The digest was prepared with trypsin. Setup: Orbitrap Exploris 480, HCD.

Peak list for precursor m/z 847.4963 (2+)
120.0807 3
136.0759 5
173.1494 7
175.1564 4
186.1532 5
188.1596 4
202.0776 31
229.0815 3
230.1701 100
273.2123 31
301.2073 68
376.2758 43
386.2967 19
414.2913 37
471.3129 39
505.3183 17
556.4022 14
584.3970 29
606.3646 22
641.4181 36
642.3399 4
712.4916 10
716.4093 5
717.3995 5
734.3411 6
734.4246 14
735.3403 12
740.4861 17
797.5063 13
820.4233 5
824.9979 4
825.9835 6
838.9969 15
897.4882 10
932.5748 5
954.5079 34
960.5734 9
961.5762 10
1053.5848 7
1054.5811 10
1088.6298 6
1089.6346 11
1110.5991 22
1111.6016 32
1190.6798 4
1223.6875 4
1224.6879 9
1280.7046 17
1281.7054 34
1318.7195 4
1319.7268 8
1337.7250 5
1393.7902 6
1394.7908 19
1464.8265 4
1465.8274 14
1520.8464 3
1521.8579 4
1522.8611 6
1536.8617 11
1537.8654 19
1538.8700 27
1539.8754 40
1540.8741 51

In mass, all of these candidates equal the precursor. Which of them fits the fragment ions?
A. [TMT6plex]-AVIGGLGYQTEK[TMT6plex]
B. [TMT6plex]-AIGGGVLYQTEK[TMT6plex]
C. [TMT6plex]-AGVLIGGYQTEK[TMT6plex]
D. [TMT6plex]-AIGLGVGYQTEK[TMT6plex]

Answer: D
Matched b and y ions per candidate: 13 for A, 15 for B, 13 for C and 21 for D.

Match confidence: near certain, 99%
Peak assignments: y1+ (376.2758); y2+ (505.3183); y3+ (606.3646); y4+ (734.4246); y5+ (897.4882); y6+ (954.5079); y7+ (1053.5848); y8+ (1110.5991); y9+ (1223.6875); y10+ (1280.7046); y11+ (1393.7902); b1+ (301.2073); b2+ (414.2913); b3+ (471.3129); b4+ (584.3970); b5+ (641.4181); b6+ (740.4861); b7+ (797.5063); b8+ (960.5734); b9+ (1088.6298); b11+ (1318.7195); y4-H2O+ (716.4093); y4-NH3+ (717.3995); a1+ (273.2123); a2+ (386.2967); a4+ (556.4022); a6+ (712.4916); a8+ (932.5748); Imm-Y (136.0759); tag ion (230.1701); b8+ isotope (961.5762)